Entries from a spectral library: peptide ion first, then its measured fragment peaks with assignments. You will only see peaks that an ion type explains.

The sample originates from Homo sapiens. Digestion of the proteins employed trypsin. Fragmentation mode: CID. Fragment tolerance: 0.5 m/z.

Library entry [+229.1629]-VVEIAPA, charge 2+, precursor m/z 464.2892
741.49; 999 = b5
723.43; 13 = b5-18
670.42; 69 = b4
455.43; 46 = precursor-18^2
371.33; 32 = y4
258.10; 35 = y3
187.09; 443 = y2
Estimated probability: 99%

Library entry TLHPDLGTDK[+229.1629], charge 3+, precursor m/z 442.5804
574.28; 67 = y3-18
564.21; 37 = b5
547.32; 207 = y8-18^2
491.31; 70 = y2
478.76; 107 = y7-18^2
475.78; 63 = b9^2
436.72; 999 = precursor-18^3
430.65; 113 = y6-17^2 or y6-18^2
418.40; 101 = b8^2
376.28; 67 = y1
372.77; 70 = y5-18^2
365.31; 156 = y8-18^3
352.23; 45 = b3
296.75; 31 = y3^2
246.22; 22 = y2^2
215.15; 34 = b2
187.13; 44 = a2
Estimated probability: 99%

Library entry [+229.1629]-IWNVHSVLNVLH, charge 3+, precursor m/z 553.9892
918.46; 61 = y8
782.34; 83 = y7 isotope
781.31; 380 = y7
752.99; 609 = b11^2
742.26; 387 = b4
696.45; 999 = b10^2
694.32; 130 = y6
646.91; 420 = b9^2
644.23; 40 = b3 isotope
643.28; 149 = b3
595.27; 143 = y5
548.05; 371 = precursor-18^3
533.21; 92 = b7^2
524.38; 171 = b7-18^2
483.83; 270 = b6^2
459.58; 110 = y8^2
440.38; 263 = b5^2
269.08; 53 = y2
155.98; 48 = y1
Estimated probability: 99%